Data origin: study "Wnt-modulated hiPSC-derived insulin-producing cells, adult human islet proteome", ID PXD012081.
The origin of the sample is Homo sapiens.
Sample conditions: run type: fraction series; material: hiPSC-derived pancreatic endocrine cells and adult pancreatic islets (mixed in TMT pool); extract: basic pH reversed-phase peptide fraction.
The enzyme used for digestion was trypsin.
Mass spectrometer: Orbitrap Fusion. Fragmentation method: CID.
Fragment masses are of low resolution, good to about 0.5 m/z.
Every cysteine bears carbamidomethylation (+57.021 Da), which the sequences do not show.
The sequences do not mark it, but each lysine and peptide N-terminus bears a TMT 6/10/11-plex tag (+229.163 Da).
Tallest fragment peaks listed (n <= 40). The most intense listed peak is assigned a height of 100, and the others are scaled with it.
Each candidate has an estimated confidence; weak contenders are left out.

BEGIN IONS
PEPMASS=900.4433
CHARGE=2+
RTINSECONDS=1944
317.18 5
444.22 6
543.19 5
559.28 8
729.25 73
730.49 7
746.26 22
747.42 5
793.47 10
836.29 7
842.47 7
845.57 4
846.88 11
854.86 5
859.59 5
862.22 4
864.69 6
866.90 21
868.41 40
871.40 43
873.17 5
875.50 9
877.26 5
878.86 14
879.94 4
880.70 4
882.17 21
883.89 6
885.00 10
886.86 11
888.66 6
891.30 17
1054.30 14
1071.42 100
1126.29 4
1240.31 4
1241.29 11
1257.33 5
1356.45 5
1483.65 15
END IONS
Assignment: SPEADPVEPACGVSR (probable, 90%)
Error: -0.1 ppm | Explained intensity: 47% | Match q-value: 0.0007 | Protein match: Protein FAM110B (FAM110B, Q8TC76) | Protein positions: 238-252 | Order not fixed by the main ion series: P2-E3, A4-D5, P6-V7, P9-R15
Matched peaks: 746.26 is y7+, 875.50 is y8+, 1071.42 is y10+, 1483.65 is y14+, 317.18 is b1+, 543.19 is b3+, 729.25 is b5+, 1054.30 is b8+, 891.30 is parent-H2O++, 747.42 is y7+ 13C